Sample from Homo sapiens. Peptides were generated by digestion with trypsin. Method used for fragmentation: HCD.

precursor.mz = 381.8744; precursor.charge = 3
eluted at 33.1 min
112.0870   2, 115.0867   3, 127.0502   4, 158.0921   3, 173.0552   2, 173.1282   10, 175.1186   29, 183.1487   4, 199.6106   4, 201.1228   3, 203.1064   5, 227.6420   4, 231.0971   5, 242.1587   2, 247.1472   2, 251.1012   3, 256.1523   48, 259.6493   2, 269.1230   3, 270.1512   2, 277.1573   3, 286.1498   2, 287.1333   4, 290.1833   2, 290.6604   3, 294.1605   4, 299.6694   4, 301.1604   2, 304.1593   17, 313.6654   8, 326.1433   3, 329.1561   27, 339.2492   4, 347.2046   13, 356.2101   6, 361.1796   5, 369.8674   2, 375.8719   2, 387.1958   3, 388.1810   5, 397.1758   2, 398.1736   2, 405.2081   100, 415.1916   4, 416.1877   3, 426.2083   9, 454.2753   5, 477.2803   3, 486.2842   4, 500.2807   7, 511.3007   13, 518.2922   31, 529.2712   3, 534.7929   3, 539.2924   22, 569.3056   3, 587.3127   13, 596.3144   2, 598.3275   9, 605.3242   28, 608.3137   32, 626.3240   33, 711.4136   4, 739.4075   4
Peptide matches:
  GDRPLSLTER (0.99)
Formula: C47H82N16O17
Calculated mass: 1142.6044 Da
Precursor error: -2.6 ppm
Cleavages seen: 8 of 9
Taxon: Homo sapiens
Order taken from the database: G1-D2
Peak labels: imm(R-NH3) = 112.0870; y1-NH3 = 158.0921; b2 = 173.0552; int LS-CO = 173.1282; y1 = 175.1186; int LS = 201.1228; y3(2+) = 203.1064; int TE = 231.0971; y4(2+) = 259.6493; b5(2+) = 270.1512; y2-H2O = 286.1498; y2-NH3 = 287.1333; y5-H2O(2+) = 294.1605; a3 = 301.1604; y2 = 304.1593; b6(2+) = 313.6654; b3 = 329.1561; parent-H2O(3+) = 375.8719; y3-H2O = 387.1958; y3-NH3 = 388.1810; y3 = 405.2081; b4 = 426.2083; int RPLS = 454.2753; y8-H2O(2+) = 477.2803; y8(2+) = 486.2842; y4-H2O = 500.2807; a5 = 511.3007; y4 = 518.2922; y9-H2O(2+) = 534.7929; b5 = 539.2924; y5-H2O = 587.3127; a6 = 598.3275; y5 = 605.3242; b6-H2O = 608.3137; b6 = 626.3240; a7 = 711.4136; b7 = 739.4075